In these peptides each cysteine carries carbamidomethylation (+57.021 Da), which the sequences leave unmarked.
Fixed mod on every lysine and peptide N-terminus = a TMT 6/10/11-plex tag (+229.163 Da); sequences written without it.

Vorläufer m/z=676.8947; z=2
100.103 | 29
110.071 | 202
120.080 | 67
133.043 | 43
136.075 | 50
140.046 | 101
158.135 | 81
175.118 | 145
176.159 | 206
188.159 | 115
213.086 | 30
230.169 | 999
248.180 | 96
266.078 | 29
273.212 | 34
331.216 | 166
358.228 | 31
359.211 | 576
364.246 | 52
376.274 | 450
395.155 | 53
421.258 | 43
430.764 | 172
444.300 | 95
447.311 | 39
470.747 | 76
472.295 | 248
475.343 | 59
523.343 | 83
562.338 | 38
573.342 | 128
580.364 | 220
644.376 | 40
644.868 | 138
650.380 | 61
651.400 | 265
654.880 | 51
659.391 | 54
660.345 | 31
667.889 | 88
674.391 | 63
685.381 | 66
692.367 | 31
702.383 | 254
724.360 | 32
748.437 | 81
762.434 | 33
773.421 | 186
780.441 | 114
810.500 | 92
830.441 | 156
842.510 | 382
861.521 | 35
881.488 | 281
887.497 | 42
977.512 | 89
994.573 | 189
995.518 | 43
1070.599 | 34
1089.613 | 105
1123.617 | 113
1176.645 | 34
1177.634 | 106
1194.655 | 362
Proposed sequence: EITEAGFK
Reliability: 0.99
Close rivals: none
Modified residues: only the fixed ones
Elemental formula: C56[13C]8H103N11[15N]2O18
Precursor mass error: -0.3 ppm
Bonds covered: 7 of 7
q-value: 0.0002
Source protein: Pseudouridylate synthase RPUSD4, mitochondrial (NEMVEDRAFT_v1g199175, A7RM79)
Residues: 162-169
Organism: Nematostella vectensis
Neutral mass: 1351.775 Da
Order not shown by the fragments: none
Assigned peaks:
100.103 | 29 = unknown
110.071 | 202 = unknown
120.080 | 67 = imm. F
133.043 | 43 = unknown
136.075 | 50 = unknown
140.046 | 101 = unknown
158.135 | 81 = unknown
175.118 | 145 = unknown
176.159 | 206 = unknown
188.159 | 115 = unknown
213.086 | 30 = unknown
230.169 | 999 = intact tag
248.180 | 96 = unknown
266.078 | 29 = unknown
273.212 | 34 = unknown
331.216 | 166 = a1
358.228 | 31 = unknown
359.211 | 576 = b1
364.246 | 52 = unknown
376.274 | 450 = y1
395.155 | 53 = unknown
421.258 | 43 = unknown
430.764 | 172 = unknown
444.300 | 95 = a2
447.311 | 39 = unknown
470.747 | 76 = unknown
472.295 | 248 = b2
475.343 | 59 = unknown
523.343 | 83 = y2
562.338 | 38 = unknown
573.342 | 128 = b3
580.364 | 220 = y3
644.376 | 40 = unknown
644.868 | 138 = unknown
650.380 | 61 = unknown
651.400 | 265 = y4
654.880 | 51 = unknown
659.391 | 54 = unknown
660.345 | 31 = unknown
667.889 | 88 = p-18^2
674.391 | 63 = a4
685.381 | 66 = unknown
692.367 | 31 = unknown
702.383 | 254 = b4
724.360 | 32 = unknown
748.437 | 81 = unknown
762.434 | 33 = y5-18
773.421 | 186 = b5
780.441 | 114 = y5
810.500 | 92 = unknown
830.441 | 156 = b6
842.510 | 382 = unknown
861.521 | 35 = unknown
881.488 | 281 = y6
887.497 | 42 = unknown
977.512 | 89 = b7
994.573 | 189 = y7
995.518 | 43 = unknown
1070.599 | 34 = unknown
1089.613 | 105 = unknown
1123.617 | 113 = unknown
1176.645 | 34 = unknown
1177.634 | 106 = unknown
1194.655 | 362 = unknown

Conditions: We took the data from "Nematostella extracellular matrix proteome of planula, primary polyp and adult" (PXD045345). Species sampled: Nematostella vectensis. Conditions of this sample: material: decellularized mesoglea (extracellular matrix). The peptides result from digestion with trypsin. MS used: Q Exactive.